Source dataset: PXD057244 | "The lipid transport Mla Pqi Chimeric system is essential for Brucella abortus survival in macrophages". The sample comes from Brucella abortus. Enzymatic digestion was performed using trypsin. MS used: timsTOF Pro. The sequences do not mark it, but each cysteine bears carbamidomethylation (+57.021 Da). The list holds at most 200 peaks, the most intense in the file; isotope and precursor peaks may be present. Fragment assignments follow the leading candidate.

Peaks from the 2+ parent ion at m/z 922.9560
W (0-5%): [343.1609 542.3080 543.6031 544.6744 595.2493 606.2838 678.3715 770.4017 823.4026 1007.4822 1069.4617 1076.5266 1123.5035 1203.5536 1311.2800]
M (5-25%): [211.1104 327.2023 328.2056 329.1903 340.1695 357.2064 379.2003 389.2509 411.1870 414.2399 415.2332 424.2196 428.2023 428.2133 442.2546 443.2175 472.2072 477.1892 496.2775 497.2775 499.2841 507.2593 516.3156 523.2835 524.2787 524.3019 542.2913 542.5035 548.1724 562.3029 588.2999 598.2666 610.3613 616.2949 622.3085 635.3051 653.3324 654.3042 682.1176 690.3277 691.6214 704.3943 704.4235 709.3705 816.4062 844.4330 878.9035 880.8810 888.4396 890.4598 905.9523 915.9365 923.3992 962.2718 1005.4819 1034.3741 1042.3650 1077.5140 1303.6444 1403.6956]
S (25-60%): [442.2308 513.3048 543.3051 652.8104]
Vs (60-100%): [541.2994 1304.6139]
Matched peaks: y3 = 389.2509; y6 = 704.3943; y8 = 890.4598; y9 = 1005.4819; y10 = 1076.5266; y12 = 1304.6139; y12^2 = 652.8104; y13 = 1403.6956; b4 = 442.2308; b5 = 541.2994; y5-NH3 = 588.2999; y7-NH3 = 816.4062; b4-H2O = 424.2196; b5-H2O = 523.2835; b5-NH3 = 524.2787; b8-NH3 = 823.4026; b11-H2O = 1123.5035; a5 = 513.3048; int. LNV = 327.2023; int. DLN = 343.1609; b5+i = 542.3080
Leading candidate: VDLNVPMAN(+0.98)GEVTDLTR 90%
Formula: C77H129N21O29S; Calculated mass: 1843.8986 Da; Precursor error: -0.6 ppm; Explained intensity: 47%; Cleavages seen: 7 of 16; Protein's organism: Brucella abortus; Order not shown by the fragments: V1-N4, P6-M7, G10-E11, V12-D14, L15-R17